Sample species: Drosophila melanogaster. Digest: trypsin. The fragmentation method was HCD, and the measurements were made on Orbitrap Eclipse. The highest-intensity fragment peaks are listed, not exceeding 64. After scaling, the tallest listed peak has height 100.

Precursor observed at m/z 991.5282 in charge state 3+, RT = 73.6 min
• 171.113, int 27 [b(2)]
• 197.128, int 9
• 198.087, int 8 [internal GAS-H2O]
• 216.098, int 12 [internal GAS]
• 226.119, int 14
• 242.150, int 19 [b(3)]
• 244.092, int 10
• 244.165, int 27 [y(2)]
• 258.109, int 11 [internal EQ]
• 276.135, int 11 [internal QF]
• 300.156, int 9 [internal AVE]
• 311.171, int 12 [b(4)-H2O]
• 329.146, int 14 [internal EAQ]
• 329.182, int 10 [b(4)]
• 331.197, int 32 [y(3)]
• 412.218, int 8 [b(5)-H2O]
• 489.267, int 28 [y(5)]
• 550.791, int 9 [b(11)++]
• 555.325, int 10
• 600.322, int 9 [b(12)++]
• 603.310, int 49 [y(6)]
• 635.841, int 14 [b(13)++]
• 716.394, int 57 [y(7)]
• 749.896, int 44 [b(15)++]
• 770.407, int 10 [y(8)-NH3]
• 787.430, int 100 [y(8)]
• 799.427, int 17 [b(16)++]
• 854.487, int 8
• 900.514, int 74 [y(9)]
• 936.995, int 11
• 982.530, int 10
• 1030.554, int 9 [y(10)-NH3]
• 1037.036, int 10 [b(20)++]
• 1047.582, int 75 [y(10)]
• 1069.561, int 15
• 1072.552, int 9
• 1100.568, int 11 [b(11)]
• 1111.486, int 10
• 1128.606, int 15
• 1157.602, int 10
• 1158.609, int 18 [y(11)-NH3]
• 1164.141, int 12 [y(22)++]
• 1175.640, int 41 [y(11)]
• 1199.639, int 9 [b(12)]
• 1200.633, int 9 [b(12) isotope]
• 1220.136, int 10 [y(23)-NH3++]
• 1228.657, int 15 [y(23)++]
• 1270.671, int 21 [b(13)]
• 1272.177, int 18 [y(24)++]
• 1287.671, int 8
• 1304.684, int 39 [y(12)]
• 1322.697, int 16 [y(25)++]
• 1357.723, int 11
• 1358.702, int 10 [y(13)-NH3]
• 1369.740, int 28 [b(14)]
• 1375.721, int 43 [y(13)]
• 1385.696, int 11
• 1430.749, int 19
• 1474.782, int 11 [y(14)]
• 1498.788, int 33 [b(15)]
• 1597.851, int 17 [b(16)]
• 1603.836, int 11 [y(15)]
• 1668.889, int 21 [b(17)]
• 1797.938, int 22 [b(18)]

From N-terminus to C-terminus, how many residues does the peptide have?
It has 29 residues.

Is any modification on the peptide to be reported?
No, none to report.

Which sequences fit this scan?
LGASTSEAQVRVAVEVAEQFIALNGTSPK
Confidence in the match: 0.99
Close rivals: none

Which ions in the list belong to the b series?
b2, b3, b4, b11, b12, b13, b14, b15, b16, b17, b18 and b20.

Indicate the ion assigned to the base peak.
m/z 787.430 is identified as y(8), representing the last 8 residues (ALNGTSPK), charge 1+.

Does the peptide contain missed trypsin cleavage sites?
Missed after R11; count 1.